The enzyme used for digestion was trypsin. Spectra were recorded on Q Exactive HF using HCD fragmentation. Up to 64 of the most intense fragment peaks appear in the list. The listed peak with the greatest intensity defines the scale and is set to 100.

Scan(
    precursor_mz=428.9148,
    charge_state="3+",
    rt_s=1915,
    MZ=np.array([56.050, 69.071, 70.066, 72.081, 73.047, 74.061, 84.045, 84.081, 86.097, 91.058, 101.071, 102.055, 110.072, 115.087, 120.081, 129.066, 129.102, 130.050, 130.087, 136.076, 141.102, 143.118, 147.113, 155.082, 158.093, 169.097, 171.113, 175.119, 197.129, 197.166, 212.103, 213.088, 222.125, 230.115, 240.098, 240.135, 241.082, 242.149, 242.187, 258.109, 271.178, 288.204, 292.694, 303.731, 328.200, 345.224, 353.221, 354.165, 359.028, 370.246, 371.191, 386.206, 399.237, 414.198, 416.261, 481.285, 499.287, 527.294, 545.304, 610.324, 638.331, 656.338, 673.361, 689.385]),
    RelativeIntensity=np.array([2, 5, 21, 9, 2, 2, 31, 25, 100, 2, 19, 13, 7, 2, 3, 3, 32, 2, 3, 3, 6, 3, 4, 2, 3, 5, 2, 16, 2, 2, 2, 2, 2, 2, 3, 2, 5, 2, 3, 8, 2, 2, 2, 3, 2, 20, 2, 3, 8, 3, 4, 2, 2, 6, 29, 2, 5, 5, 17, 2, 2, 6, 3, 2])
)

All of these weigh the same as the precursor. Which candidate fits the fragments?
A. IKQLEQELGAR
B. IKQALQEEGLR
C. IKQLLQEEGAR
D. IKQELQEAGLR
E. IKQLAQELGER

D, which is IKQELQEAGLR. Counting the matched b and y ions gives 6 for A, 5 for B, 3 for C, 9 for D and 3 for E.

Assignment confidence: almost certain
Fragment matches:
imm E-H2O	84.05
imm K-NH3	84.08
imm L/I	86.10
imm Q	101.07
imm E	102.06
int. AG	129.07
int. GL-CO	143.12
y1-NH3+	158.09
int. GL	171.11
y1+	175.12
int. QE-CO	230.12
int. QE-H2O	240.10
int. LQ	242.15
b2+	242.19
int. QE	258.11
y2-NH3+	271.18
y2+	288.20
y3-NH3+	328.20
y3+	345.22
b3-NH3+	353.22
b3+	370.25
int. QEL	371.19
int. KQE	386.21
y4-NH3+	399.24
y4+	416.26
b4+	499.29
y5-H2O+	527.29
y5+	545.30
y6-NH3+	656.34
y6+	673.36